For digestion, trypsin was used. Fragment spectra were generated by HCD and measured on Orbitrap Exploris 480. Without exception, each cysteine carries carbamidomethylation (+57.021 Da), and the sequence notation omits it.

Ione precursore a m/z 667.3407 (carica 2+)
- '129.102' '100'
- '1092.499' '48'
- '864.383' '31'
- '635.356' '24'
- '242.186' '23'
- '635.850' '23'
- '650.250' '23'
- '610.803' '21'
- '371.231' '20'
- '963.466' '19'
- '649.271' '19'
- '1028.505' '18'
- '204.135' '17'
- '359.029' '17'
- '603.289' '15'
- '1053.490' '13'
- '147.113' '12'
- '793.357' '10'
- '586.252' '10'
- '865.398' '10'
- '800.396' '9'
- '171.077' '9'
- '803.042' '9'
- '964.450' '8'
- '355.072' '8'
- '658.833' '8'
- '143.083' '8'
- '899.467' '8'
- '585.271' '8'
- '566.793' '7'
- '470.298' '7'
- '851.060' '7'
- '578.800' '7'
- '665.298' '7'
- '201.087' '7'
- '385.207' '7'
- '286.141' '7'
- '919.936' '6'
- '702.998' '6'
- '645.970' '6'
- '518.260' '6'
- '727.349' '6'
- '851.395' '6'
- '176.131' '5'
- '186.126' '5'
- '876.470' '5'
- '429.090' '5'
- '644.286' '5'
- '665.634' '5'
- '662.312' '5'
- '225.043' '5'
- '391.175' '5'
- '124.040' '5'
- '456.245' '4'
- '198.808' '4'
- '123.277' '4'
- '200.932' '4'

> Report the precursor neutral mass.
With 1.00728 as the proton mass, (m/z − 1.00728) × 2 = 1332.667 Da.

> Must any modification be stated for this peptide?
Yes. To be listed: oxidation on M7.

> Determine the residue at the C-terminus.
Lysine, i.e. K.

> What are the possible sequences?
{"LKEVAQM[+15.9949]NAEGK": "very high"}

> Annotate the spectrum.
y(1)	147.113
y(2)	204.135
y(5)	518.260
y(6)	665.298
y(7)	793.357
y(8)	864.383
y(9)	963.466
y(10)	1092.499
y(11)^2	610.803
b(2)	242.186
b(3)	371.231
b(4)	470.298
y(1)-18	129.102
y(2)-18	186.126
y(8)-64	800.396
y(9)-64	899.467
y(10)-64	1028.505
y(11)-64^2	578.800
precursor-17^2	658.833